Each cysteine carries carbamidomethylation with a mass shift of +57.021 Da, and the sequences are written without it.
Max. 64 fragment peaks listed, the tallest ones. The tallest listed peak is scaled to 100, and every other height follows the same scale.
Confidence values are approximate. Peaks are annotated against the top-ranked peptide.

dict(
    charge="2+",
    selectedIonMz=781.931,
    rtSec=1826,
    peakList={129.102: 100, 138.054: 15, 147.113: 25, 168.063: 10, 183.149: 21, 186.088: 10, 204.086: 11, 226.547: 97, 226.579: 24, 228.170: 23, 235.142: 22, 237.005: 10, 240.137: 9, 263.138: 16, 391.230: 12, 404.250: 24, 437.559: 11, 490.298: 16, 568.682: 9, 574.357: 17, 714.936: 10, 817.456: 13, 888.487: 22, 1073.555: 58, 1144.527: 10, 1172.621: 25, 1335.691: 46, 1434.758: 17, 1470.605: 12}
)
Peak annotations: 129.102 is y1-H2O; 147.113 is y1; 186.088 is internal GQ; 228.170 is b2; 235.142 is internal VY-CO; 263.138 is internal VY; 391.230 is b3; 404.250 is y4; 490.298 is b4; 574.357 is y6; 888.487 is y9; 1073.555 is y11; 1172.621 is y12; 1335.691 is y13; 1434.758 is y14
Best match: KVYVGQAQDGISAVK
Match probability: 99%
PTMs: none | Monoisotopic mass: 1561.8464 Da | Matched intensity: 62% | Precursor neutral mass: 1561.847 Da | Order not shown by the fragments: G5-Q6, A7-D9, G10-I11, S12-V14

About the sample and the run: organism=Arabidopsis thaliana. Enzyme: trypsin. The instrument in this experiment was Orbitrap Exploris 480; ions were fragmented by HCD.